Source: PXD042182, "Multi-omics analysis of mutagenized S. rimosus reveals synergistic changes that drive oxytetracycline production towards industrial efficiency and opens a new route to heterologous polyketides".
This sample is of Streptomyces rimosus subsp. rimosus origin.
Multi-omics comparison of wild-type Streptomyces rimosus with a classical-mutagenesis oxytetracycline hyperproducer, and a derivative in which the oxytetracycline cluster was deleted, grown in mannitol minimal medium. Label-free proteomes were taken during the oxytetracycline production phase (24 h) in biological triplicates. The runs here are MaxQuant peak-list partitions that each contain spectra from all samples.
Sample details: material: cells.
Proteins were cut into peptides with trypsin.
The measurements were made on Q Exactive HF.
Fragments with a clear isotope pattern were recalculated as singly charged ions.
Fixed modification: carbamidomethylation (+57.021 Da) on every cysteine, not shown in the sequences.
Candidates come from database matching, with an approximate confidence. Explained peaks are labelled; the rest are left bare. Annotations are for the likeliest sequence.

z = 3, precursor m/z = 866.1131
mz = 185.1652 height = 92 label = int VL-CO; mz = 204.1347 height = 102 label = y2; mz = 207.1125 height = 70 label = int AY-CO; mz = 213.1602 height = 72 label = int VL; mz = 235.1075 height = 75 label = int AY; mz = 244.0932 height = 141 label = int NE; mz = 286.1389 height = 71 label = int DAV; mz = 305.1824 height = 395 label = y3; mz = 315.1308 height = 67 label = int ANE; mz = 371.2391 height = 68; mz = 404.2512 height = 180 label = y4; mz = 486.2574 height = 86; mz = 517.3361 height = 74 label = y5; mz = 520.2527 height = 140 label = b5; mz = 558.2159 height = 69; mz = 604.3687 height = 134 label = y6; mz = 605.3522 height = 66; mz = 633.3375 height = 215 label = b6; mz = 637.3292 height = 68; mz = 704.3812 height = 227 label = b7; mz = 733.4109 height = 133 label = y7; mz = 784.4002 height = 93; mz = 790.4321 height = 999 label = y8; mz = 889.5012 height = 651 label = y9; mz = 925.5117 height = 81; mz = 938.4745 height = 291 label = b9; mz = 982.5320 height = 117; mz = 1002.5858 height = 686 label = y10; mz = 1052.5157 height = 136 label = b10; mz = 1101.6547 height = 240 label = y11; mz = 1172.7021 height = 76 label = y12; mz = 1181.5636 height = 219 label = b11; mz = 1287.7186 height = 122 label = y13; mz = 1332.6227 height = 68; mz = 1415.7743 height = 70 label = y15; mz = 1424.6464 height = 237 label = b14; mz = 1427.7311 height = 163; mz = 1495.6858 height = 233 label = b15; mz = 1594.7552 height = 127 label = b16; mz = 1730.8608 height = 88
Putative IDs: {"GPHDLIAYANEGADAVLVGESLVTGK": "99%"}
Modifications: none; Theoretical neutral mass: 2595.3180 Da; Mass error: -0.2 ppm; Intensity explained: 87%; Bond coverage: 18 of 25; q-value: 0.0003; Protein match: Indole-3-glycerol phosphate synthase (trpC2, A0ABY3Z8V8); Taxon: Streptomyces rimosus; Measured neutral mass: 2595.317 Da; Order taken from the database: G1-L5, Y8-A9, G12-A13, G25-K26